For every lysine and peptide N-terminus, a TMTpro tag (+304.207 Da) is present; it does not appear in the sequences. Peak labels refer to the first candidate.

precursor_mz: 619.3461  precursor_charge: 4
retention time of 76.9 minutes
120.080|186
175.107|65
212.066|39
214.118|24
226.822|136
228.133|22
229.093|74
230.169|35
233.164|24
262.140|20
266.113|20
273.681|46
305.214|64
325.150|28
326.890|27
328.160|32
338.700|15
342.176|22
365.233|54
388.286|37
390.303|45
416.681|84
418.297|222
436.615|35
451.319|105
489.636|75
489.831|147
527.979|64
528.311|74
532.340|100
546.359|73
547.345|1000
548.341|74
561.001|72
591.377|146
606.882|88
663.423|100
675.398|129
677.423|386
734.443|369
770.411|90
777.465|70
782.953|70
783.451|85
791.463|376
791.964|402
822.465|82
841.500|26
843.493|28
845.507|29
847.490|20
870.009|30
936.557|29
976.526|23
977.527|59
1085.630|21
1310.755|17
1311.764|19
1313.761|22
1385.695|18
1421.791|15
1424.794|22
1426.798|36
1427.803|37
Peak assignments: {"120.080": "Imm-F", "305.214": "intact tag", "390.303": "a1", "418.297": "b1", "451.319": "y1", "546.359": "b3", "675.398": "b4", "770.411": "y11++", "822.465": "b5", "1424.794": "y10"}
Sequence: LAGEFLDAYNNRGNAIK
Match confidence: 90%
Alternative assignments: -
Modifications: only the fixed ones; Mass error: -0.9 ppm; Explained intensity: 17%; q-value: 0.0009; From protein: Small ribosomal subunit protein uS7 (rpsG, Q6MJ12); Organism: Bdellovibrio bacteriovorus

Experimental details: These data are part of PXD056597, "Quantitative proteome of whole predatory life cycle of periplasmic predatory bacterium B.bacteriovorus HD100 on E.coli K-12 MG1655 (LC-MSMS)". Source species: Bdellovibrio bacteriovorus HD100. The sample: strain: HD100 and K-12 MG1655; material: cell pellet; genotype: wild type; medium: Ca/HEPES buffer. The protease used was trypsin. Acquired on Orbitrap Fusion Lumos.